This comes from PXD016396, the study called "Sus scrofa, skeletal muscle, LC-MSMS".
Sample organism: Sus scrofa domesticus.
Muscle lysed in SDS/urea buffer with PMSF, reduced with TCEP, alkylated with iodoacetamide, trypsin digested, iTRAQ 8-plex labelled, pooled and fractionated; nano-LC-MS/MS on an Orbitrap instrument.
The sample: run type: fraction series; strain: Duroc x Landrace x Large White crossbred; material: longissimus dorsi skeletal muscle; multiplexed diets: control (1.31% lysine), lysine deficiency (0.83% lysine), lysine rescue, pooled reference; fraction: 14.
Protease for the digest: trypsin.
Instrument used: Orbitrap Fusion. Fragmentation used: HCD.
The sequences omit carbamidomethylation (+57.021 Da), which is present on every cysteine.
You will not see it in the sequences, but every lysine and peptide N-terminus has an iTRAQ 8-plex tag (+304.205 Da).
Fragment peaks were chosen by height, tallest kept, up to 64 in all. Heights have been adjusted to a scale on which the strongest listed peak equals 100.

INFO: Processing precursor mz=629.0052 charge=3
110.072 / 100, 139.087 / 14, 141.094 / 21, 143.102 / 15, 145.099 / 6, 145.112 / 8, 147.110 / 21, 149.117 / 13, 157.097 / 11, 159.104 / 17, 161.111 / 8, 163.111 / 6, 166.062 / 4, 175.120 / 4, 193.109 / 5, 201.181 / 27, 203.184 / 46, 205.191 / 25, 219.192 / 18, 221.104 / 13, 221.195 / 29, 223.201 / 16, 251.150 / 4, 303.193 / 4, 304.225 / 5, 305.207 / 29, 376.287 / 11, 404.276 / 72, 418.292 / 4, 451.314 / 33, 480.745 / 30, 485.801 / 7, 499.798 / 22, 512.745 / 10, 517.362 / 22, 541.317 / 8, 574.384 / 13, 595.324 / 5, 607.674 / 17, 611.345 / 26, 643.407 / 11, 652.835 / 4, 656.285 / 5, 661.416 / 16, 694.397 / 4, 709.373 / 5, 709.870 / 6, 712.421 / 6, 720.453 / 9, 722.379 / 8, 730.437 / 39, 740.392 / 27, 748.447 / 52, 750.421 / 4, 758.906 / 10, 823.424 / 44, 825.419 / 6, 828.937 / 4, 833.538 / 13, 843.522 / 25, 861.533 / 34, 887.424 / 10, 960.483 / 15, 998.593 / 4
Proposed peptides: {"VLGSSIHM[Oxidation]ECK": 0.99}
PTMs: oxidation on M8 | Monoisotopic mass: 1884.0059 Da | Cleavages seen: 10 of 10 | Measured neutral mass: 1883.994 Da | Stretches of unproven order: none
Peaks accounted for:
- 451.314: y1+
- 611.345: y2+
- 740.392: y3+
- 887.424: y4+
- 512.745: y5++
- 404.276: b1+
- 517.362: b2+
- 574.384: b3+
- 661.416: b4+
- 748.447: b5+
- 861.533: b6+
- 998.593: b7+
- 499.798: b7++
- 722.379: y3-H2O+
- 823.424: y4-CH4SO+
- 960.483: y5-CH4SO+
- 480.745: y5-CH4SO++
- 643.407: b4-H2O+
- 730.437: b5-H2O+
- 843.522: b6-H2O+
- 376.287: a1+
- 720.453: a5+
- 833.538: a6+
- 607.674: precursor-CH4SO+++
- 251.150: internal IH
- 110.072: imm. H